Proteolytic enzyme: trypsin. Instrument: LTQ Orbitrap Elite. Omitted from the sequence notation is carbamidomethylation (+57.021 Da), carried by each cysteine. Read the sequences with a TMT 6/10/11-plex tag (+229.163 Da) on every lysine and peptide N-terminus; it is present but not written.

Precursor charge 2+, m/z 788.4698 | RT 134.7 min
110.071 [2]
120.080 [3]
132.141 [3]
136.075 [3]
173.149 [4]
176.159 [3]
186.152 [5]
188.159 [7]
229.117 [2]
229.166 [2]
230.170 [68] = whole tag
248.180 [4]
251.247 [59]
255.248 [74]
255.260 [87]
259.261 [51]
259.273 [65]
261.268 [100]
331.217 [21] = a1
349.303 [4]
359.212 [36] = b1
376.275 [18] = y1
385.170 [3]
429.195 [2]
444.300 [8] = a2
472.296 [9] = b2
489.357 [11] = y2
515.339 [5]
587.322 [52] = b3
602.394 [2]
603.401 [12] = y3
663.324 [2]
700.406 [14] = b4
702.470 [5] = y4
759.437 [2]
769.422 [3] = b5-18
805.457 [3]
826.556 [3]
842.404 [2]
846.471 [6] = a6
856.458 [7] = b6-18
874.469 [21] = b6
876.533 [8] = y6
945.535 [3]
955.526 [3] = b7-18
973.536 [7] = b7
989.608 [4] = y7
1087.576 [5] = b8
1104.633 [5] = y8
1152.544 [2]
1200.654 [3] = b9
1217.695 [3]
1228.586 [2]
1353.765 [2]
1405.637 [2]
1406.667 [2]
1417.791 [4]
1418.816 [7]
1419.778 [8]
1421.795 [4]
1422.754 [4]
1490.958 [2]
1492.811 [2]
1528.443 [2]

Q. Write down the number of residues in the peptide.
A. 10 amino acid residues.

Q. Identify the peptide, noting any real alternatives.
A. EIDLSSVNLK 99%